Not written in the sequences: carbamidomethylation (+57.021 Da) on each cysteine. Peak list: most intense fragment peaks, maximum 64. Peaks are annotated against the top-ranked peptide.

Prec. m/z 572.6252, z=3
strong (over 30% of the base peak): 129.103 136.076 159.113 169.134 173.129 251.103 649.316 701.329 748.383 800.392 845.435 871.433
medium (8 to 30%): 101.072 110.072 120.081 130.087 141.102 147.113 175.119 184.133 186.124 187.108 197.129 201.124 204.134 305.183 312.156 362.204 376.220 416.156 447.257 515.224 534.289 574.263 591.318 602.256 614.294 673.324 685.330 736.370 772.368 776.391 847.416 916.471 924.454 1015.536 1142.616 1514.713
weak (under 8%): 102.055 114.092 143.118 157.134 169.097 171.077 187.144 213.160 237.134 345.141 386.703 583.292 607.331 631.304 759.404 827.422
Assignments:
- y9, 845.435
- y7, 649.316
- a2, 159.113
- b8, 871.433
- b6, 701.329
- b7, 800.392
- y8, 748.383
- y1-18, 129.103
- int PV-28, 169.134
- imm(Y), 136.076
- b5, 602.256
- y6, 534.289
- y3, 305.183
- y1, 147.113
- int YDH, 416.156
- imm(H), 110.072
- b2, 187.108
- y2, 204.134
- y10, 916.471
- int VYDH, 515.224
- y4, 376.220
- y2-18, 186.124
- int PV, 197.129
- int PVD, 312.156
- y11, 1015.536
- y1-17, 130.087
- y5, 447.257
- a5, 574.263
- y7-18, 631.304
- b2-18, 169.097
- y9-18, 827.422
- int HV, 237.134
- int DSAA, 345.141
What it could be: {"SVYDHVVAPVDSAATGK": "99%"}
Calculated monoisotopic mass: 1714.8526 Da
Mass error: +0.7 ppm
Explained intensity: 70%
Bond coverage: 13 of 16
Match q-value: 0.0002
Protein's organism: Trypanosoma brucei
Measured neutral mass: 1714.854 Da

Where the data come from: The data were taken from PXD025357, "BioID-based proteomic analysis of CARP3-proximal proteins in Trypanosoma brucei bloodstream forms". The sample under study is from Trypanosoma brucei. The sample: material: cells; time: bloodstream form. Enzyme: trypsin. The spectra were recorded on Q Exactive. Fragment peaks have been charge-reduced to 1+ wherever their charge could be determined.